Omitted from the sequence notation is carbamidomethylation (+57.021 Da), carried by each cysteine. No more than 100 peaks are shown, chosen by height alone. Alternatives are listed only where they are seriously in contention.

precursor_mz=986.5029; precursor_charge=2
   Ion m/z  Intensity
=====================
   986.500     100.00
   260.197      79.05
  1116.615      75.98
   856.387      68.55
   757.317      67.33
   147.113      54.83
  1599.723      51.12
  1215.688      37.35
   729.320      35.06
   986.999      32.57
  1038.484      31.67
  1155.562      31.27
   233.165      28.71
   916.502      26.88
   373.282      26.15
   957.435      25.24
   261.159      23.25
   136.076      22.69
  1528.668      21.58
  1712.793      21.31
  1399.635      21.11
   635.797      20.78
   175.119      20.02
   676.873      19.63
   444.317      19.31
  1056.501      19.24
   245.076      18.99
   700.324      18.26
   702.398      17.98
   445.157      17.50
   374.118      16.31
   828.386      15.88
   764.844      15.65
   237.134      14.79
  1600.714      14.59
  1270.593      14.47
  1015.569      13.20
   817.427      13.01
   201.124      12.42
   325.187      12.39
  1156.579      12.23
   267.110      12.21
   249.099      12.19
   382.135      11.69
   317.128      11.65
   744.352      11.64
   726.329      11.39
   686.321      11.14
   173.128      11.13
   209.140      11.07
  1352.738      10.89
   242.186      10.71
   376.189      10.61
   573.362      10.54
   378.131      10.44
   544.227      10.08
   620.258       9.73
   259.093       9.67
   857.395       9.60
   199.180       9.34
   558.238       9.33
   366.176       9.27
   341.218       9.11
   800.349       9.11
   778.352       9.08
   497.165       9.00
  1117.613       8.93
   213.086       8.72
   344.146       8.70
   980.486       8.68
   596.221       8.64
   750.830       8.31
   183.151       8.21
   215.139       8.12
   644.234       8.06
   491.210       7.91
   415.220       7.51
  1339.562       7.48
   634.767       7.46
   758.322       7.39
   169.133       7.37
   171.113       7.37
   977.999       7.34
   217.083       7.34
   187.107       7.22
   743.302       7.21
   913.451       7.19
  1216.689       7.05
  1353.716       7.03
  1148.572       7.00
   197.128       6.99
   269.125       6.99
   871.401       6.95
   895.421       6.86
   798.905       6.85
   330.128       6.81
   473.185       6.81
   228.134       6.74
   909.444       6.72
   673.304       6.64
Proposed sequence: LFDDEHVTVVDEEAILK
Posterior probability: 99%
Theoretical neutral mass: 1970.9837 Da
Precursor mass error: +3.8 ppm
Explained intensity: 81%
Cleavages seen: 15 of 16
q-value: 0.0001
Source protein: Ubiquitin carboxyl-terminal hydrolase 14 (usp-14, Q17361)
Location: 424-440
Observed mass: 1970.991 Da
Ion assignments:
ion	m/z
y1	147.113
int. VT-28	173.128
int. VT	201.124
int. HV-28	209.140
int. DE-28	217.083
a2	233.165
int. HV	237.134
y2-18	242.186
int. DE	245.076
int. EH-18	249.099
int. EE	259.093
y2	260.197
b2	261.159
int. EH	267.110
int. EEA	330.128
int. VDE	344.146
int. EHV	366.176
y3	373.282
int. DEE	374.118
b3	376.189
int. FDD	378.131
int. DEH	382.135
int. TVVD	415.220
y4	444.317
int. DEEA	445.157
int. VDEE	473.185
b4	491.210
int. DDEH	497.165
y5	573.362
b5	620.258
b11^2+	635.797
y12^2+	676.873
b12^2+	700.324
y6	702.398
a6	729.320
b6	757.317
b6 iso1	758.322
b13^2+	764.844
y14^2+	798.905
b14^2+	800.349
y7	817.427
a7	828.386
b7	856.387
b7 iso1	857.395
b16^2+	913.451
y8	916.502
b8	957.435
prec-17^2+	977.999
prec^2+	986.500
prec^2+ iso1	986.999
y9	1015.569
b9-18	1038.484
b9	1056.501
y10	1116.615
y10 iso1	1117.613
b10	1155.562
y11	1215.688
y11 iso1	1216.689
b11	1270.593
y12	1352.738
b12	1399.635
b13	1528.668
b14	1599.723
b14 iso1	1600.714
b15	1712.793

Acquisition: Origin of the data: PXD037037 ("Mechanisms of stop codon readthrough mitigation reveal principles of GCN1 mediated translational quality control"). Organisms in this study: Caenorhabditis elegans and Homo sapiens. Proteins were cut into peptides with trypsin. Measured on Q Exactive HF (HCD).